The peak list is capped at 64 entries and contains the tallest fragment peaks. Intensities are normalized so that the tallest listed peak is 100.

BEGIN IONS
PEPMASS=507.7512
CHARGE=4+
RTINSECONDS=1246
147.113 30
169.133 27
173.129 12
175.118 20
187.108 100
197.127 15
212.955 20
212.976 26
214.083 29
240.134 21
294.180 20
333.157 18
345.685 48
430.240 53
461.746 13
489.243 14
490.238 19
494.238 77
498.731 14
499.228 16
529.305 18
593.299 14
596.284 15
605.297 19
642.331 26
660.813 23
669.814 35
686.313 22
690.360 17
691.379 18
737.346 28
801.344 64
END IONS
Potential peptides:
* EKTVQQHAGETEPVATM(+15.99)R: strong, 90%
Chemical formula: C83H138N26O31S; Theoretical neutral mass: 2026.9742 Da; Precursor mass error: +0.7 ppm; Share of listed intensity explained: 42%; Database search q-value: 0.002; Protein: Hydroxyacylglutathione hydrolase, mitochondrial (HAGH, Q3B7M2); Position in protein: 277-294; Protein's organism: Bos taurus; Neutral mass: 2026.976 Da; Order not shown by the fragments: E1-A8, G9-T11, A15-M17
Fragment annotation: 175.12 -> y1 | 240.13 -> b2-H2O | 345.69 -> y6 2+ | 430.24 -> y4-CH4SO | 461.75 -> b8 2+ | 494.24 -> y4 | 529.31 -> y5-CH4SO | 593.30 -> y5 | 596.28 -> b11-H2O 2+ | 605.30 -> b11 2+ | 660.81 -> b12-H2O 2+ | 669.81 -> b12 2+ | 690.36 -> y6

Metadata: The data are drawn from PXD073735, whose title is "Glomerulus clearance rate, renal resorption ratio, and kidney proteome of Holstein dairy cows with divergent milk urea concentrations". Species: Bos taurus. Sample details: strain: German Holstein; material: kidney cortex and medulla; medium: total mixed ration, 15% crude protein. Digestion was done with trypsin. Instrument for these spectra: Q Exactive HF.